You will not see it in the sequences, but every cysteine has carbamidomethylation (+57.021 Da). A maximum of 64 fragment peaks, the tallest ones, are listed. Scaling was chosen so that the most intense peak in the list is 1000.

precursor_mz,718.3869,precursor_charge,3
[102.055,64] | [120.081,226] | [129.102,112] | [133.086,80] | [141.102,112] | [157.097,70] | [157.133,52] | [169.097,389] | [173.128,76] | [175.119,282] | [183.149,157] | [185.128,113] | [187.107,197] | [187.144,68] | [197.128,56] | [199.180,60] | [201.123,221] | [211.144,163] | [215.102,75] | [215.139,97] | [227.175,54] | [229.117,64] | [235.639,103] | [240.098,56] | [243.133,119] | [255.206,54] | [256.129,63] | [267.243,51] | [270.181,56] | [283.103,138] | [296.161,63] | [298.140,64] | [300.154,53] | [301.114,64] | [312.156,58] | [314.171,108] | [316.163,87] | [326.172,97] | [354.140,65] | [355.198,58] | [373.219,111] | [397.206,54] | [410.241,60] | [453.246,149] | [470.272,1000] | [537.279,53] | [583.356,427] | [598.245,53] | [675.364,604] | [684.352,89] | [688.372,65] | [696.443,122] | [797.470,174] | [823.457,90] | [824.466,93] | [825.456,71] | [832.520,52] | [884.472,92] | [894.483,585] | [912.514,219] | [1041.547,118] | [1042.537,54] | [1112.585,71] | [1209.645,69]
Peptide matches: {"EGNASGVSLLEALDTILPPTR": "90%"}
Calculated monoisotopic mass: 2152.1376 Da
Mass error: +0.6 ppm
Cleavages seen: 7 of 20
Order taken from the database: E1-N3, A4-L13, D14-T15, P19-T20
Explained peaks:
mz,ion
470.272,y4
583.356,y5
175.119,y1
912.514,y8
453.246,y4-17
283.103,b3-18
696.443,y6
373.219,y3
314.171,LEA internal
235.639,y4(2+)
354.140,b4-18
102.055,a1
301.114,b3
296.161,PPT internal
300.154,ALD internal
598.245,b7-17

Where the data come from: The sample is from Homo sapiens. Sample details: material: breast tumour tissue (FFPE) spiked with super-SILAC mix. The proteins underwent trypsin digestion. The experiment used HCD for fragmentation.